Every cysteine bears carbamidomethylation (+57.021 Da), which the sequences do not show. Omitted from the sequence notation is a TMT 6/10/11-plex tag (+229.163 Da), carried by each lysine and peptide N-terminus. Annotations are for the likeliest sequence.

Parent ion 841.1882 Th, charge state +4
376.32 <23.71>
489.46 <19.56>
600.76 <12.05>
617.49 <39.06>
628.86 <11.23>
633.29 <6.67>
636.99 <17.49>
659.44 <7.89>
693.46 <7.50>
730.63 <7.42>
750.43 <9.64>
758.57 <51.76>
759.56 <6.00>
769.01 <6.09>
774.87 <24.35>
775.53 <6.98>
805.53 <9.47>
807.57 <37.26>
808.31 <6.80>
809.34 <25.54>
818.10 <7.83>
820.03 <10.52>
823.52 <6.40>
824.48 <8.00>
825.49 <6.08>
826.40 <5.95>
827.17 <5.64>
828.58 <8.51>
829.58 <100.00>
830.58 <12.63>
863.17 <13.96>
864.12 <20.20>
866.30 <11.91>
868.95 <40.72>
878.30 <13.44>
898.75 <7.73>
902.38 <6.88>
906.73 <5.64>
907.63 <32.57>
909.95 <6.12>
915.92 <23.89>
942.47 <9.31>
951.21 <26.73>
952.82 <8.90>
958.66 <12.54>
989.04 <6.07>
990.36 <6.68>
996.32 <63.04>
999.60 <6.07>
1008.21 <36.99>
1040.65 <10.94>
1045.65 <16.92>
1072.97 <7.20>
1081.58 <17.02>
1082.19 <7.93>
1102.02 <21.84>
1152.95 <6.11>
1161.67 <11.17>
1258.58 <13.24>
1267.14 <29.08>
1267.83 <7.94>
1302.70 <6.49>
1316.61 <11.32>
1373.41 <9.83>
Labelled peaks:
mz,ion
376.32,y1+
489.46,y2+
617.49,y3+
730.63,y4+
636.99,y8++
693.46,y9++
750.43,y10++
807.57,y11++
864.12,y12++
907.63,y13++
951.21,y14++
1008.21,y15++
1081.58,y16++
1161.67,y17++
1267.14,y19++
1302.70,y20++
868.95,y20+++
659.44,b4+
758.57,b5+
829.58,b6+
1040.65,b8+
989.04,b16++
1045.65,b17++
1316.61,b21++
1373.41,b22++
866.30,b14-H2O++
774.87,b12++ or y17+++
759.56,b5+ isotope
830.58,b6+ isotope
Peptide call: LSQTVAPNCFNSSINNIHEM(ox)EIQLK
Match confidence: 0.99
Mods: oxidation on M20 | Chemical formula: C139[13C]8H239N37[15N]2O46S2 | Calculated monoisotopic mass: 3360.7212 Da | Mass error: +0.7 ppm | Share of listed intensity explained: 62% | Bond coverage: 17 of 24 | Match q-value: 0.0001 | Taxon: Homo sapiens | Measured neutral mass: 3360.724 Da | Residues whose order the peaks leave open: L1-T4, P7-N8, H18-E21

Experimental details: Species sampled: Homo sapiens. The study develops small-molecule molecular glues that reprogram the CRL4-CRBN E3 ligase to degrade the Treg transcription factor Helios. Global proteomics in Jurkat cells treated with DMSO (triplicate) or 1 µM of compound ALV1 or ALV2 for 4 hours assesses degradation selectivity, with all conditions multiplexed in one TMT 11-plex pool analysed as 24 fractions. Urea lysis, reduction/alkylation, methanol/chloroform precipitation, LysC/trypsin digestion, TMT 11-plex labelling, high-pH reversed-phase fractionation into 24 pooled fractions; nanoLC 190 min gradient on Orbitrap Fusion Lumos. Conditions of this sample: run type: fraction series; strain: Jurkat; material: cells; health: T-cell acute lymphoblastic leukemia cell line; time: 4 hours; tmt channels: vehicle (DMSO) x3, ALV1 1 µM, ALV2 1 µM; fraction: 11. The proteins underwent trypsin digestion. Instrument: Orbitrap Fusion Lumos (fragmentation by CID). Fragment masses are of low resolution, good to about 0.5 m/z.